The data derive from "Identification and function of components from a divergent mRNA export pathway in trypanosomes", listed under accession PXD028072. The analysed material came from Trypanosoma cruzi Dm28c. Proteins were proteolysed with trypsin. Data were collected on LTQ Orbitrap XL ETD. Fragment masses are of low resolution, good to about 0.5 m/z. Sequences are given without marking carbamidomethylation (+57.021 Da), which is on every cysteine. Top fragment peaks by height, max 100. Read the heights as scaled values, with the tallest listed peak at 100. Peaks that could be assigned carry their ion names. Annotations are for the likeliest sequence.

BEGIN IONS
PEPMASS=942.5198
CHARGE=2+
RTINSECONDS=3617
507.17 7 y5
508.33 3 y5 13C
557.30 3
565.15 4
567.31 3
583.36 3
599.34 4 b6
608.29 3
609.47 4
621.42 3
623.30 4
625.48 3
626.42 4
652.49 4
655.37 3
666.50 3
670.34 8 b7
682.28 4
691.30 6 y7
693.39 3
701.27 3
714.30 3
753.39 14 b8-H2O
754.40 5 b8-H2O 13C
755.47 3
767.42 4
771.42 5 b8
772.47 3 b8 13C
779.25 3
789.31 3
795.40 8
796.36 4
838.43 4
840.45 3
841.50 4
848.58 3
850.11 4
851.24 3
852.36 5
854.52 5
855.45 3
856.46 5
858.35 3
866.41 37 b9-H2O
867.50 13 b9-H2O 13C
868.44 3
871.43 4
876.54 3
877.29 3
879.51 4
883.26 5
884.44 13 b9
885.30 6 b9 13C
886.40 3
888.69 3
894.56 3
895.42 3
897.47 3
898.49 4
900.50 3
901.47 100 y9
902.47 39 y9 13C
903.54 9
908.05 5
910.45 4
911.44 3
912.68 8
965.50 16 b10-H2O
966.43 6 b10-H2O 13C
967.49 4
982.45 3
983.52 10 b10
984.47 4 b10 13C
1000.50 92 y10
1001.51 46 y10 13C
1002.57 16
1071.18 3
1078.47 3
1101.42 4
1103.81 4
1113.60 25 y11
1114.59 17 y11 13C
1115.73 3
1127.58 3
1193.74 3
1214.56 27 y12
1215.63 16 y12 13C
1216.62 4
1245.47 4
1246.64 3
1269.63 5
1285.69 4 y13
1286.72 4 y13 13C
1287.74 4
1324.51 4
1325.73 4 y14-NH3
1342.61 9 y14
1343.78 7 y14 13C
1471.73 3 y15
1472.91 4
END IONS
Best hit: LAVEEGATIVPIAISGTDK
ID confidence: 0.99
Formula: C83H142N20O29
Bond coverage: 9 of 18
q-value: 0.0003
Protein: 1-acyl-sn-glycerol-3-phosphate acyltransferase (TCDM_10920, V5ALB6)
Protein's organism: Trypanosoma cruzi